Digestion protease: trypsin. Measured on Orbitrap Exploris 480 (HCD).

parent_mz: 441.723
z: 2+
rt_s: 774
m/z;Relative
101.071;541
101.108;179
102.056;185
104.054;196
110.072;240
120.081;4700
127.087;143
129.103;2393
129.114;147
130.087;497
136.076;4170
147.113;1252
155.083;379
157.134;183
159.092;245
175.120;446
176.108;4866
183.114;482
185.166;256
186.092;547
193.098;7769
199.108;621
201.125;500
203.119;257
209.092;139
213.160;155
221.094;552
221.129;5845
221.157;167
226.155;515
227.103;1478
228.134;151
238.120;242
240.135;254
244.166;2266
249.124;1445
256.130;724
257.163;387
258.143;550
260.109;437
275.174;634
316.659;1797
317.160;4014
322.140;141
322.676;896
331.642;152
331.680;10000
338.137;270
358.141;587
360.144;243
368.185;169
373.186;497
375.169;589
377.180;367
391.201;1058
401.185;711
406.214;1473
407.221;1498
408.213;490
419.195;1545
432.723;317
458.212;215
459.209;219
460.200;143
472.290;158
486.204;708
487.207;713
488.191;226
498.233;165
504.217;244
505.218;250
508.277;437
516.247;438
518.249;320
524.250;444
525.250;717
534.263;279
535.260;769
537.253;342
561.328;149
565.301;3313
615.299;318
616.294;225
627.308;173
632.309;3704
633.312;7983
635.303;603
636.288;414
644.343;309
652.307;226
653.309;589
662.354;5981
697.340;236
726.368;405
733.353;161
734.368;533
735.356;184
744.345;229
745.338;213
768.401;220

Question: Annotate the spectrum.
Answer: 147.11 = y1 +K | 244.17 = y2 +P | 508.28 = y4 +TY | 565.30 = y5 +G | 662.35 = y6 +P | 331.68 = y6^2+ | 221.09 = b2 +GY | 375.17 = b4 +PG | 129.10 = y1-H2O | 130.09 = y1-NH3 | 226.16 = y2-H2O | 644.34 = y6-H2O | 322.68 = y6-H2O^2+ | 193.10 = a2 | 432.72 = precursor-H2O^2+ | 238.12 = int. PGT-H2O | 256.13 = int. PGT | 322.14 = int. GTY | 419.20 = int. YPGT | 516.25 = int. PGTYP | 101.11 = imm K | 136.08 = imm Y

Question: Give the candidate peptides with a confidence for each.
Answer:
- GYPGTYPK [high]

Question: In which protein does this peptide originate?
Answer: Phosphoribosylamine--glycine ligase (purD, Q72ET0, Nitratidesulfovibrio vulgaris), residues 337 to 344.

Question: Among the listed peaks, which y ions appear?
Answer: y1, y2, y4, y5 and y6.